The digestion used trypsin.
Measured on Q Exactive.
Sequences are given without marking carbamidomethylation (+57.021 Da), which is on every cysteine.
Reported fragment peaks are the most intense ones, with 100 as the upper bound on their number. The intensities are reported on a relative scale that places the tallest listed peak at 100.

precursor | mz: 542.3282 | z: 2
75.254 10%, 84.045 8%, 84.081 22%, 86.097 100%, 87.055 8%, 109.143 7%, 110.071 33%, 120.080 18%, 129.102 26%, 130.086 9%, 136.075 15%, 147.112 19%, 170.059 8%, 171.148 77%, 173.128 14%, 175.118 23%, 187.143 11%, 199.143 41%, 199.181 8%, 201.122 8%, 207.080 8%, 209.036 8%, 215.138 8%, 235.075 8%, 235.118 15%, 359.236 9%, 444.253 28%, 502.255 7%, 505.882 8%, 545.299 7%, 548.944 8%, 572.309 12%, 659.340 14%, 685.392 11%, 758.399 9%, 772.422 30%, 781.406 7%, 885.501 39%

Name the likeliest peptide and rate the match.
  VVLSIQPTAR, 0.99

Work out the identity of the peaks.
{"y(1)": 175.118, "y(4)": 444.253, "y(5)": 572.309, "y(6)": 685.392, "y(7)": 772.422, "y(8)": 885.501, "b(2)": 199.143, "a(2)": 171.148, "LS-CO internal": 173.128, "LS internal": 201.122, "imm Q-NH3": 84.045, "imm L/I": 86.097}

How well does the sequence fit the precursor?
By calculation the m/z is 542.3297, which means an error of -2.7 ppm.